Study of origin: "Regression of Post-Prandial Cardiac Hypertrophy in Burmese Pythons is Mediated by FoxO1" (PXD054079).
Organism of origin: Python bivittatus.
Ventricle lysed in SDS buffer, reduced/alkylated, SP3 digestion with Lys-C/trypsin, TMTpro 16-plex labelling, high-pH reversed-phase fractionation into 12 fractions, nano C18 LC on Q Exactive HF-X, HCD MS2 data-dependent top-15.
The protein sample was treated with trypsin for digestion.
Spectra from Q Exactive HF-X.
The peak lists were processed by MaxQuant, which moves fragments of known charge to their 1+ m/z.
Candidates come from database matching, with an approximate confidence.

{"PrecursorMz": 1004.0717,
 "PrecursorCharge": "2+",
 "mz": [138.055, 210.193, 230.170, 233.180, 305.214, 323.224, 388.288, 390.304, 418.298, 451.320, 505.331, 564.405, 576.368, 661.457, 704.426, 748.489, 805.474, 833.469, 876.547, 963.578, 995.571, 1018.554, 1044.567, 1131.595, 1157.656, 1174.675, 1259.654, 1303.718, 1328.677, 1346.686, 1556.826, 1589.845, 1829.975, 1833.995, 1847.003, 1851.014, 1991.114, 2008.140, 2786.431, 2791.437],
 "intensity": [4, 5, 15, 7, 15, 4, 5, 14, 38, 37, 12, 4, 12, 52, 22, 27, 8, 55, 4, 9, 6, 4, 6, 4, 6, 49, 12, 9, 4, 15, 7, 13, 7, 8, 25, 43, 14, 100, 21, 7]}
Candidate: (tmtpro)-ISAQEPNSQSPLK(tmtpro), 0.99
Theoretical neutral mass: 2006.1293 Da
Backbone bonds with an ion: 11 of 12
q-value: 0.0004
Protein: C-Jun-amino-terminal kinase-interacting protein 4 (SPAG9, A0A9F5IHD9)
Protein positions: 1261-1273
Annotated peaks: 305.214 -> whole tag; 390.304 -> a1; 418.298 -> b1; 451.320 -> y1; 505.331 -> b2; 564.405 -> y2; 576.368 -> b3; 661.457 -> y3; 704.426 -> b4; 748.489 -> y4; 805.474 -> a5; 833.469 -> b5; 876.547 -> y5; 963.578 -> y6; 1044.567 -> b7; 1131.595 -> b8; 1157.656 -> y8-NH3; 1174.675 -> y8; 1259.654 -> b9; 1303.718 -> y9; 1328.677 -> b10-H2O; 1346.686 -> b10; 1556.826 -> b12; 1589.845 -> y12